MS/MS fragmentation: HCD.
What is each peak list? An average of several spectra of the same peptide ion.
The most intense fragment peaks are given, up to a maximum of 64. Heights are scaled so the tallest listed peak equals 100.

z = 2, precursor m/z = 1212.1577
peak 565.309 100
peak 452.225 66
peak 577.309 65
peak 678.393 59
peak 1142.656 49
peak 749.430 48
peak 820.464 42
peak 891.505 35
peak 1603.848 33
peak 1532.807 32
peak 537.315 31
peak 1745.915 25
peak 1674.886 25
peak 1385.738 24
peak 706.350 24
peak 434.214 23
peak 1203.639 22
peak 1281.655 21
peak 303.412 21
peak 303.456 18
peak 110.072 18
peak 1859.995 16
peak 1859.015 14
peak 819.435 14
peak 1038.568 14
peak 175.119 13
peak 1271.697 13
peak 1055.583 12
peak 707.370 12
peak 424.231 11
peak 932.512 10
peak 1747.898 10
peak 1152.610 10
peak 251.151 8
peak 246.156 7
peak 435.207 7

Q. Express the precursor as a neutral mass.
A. With 1.00728 as the proton mass, (m/z − 1.00728) × 2 = 2422.301 Da.

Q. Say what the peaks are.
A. 175.12 [y1 +R], 246.16 [y2 +A], 577.31 [y5 +PAY], 706.35 [y6 +E], 819.44 [y7 +L], 932.51 [y8 +L], 1142.66 [y10 +PL], 1271.70 [y11 +E], 1385.74 [y12 +N], 1532.81 [y13 +F], 1603.85 [y14 +A], 1674.89 [y15 +A], 1745.92 [y16 +A], 1859.02 [y17 +I], 452.23 [b4], 565.31 [b5 +I], 678.39 [b6 +I], 749.43 [b7 +A], 820.46 [b8 +A], 891.51 [b9 +A], 1038.57 [b10 +F], 1152.61 [b11 +N], 1281.66 [b12 +E], 434.21 [b4-H2O], 424.23 [a4], 537.32 [a5], 1203.64 [precursor-NH3++], 251.15 [int HI], 110.07 [imm. H], 1860.00 [y17 13C]

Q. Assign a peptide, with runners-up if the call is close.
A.
  NLSHIIAAAFNEPLLLEPAYAR (very strong)